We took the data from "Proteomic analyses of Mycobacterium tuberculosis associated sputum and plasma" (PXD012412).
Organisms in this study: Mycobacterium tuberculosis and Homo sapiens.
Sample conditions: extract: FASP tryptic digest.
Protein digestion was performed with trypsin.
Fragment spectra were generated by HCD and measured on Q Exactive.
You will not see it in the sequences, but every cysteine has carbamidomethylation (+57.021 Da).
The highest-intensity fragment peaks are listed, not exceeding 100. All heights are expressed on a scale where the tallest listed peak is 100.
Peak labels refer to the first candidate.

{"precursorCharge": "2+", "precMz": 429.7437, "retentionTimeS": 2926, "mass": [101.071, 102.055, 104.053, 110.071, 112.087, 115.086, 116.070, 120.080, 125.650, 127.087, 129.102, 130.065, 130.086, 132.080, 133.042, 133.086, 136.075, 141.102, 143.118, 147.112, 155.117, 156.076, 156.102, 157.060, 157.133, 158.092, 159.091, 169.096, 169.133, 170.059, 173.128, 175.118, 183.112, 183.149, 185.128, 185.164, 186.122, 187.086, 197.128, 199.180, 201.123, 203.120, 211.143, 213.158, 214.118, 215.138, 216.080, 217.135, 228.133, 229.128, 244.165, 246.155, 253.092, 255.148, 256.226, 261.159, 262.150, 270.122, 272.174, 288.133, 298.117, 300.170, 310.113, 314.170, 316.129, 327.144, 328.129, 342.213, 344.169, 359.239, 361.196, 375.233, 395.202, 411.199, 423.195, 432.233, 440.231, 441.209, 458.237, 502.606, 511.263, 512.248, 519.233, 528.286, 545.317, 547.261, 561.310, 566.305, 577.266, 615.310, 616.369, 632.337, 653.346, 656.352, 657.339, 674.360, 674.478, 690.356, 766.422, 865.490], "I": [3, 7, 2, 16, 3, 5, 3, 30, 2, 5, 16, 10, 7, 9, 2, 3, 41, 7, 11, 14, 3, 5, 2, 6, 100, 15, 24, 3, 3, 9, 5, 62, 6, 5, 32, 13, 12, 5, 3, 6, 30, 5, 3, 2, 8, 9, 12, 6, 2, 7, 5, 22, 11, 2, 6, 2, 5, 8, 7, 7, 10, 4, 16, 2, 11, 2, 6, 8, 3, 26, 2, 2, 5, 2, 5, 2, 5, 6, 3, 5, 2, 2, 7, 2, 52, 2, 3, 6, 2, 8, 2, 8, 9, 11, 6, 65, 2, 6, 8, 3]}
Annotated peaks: 175.12 -> y1+ +R | 246.16 -> y2+ +A | 359.24 -> y3+ +L | 545.32 -> y4+ +W | 674.36 -> y5+ +E | 185.13 -> b2+ +AL | 314.17 -> b3+ +E | 158.09 -> y1-NH3+ | 229.13 -> y2-NH3+ | 342.21 -> y3-NH3+ | 528.29 -> y4-NH3+ | 656.35 -> y5-H2O+ | 657.34 -> y5-NH3+ | 157.13 -> a2+ | 272.17 -> int. WL-CO | 288.13 -> int. EW-CO | 298.12 -> int. EW-H2O | 300.17 -> int. WL | 316.13 -> int. EW | 102.06 -> E immonium | 112.09 -> R-NH3 immonium | 159.09 -> W immonium
Best match: ALEWLAR (confidence 0.99)
Intensity explained: 48%; Bonds covered: 5 of 6; Precursor neutral mass: 857.473 Da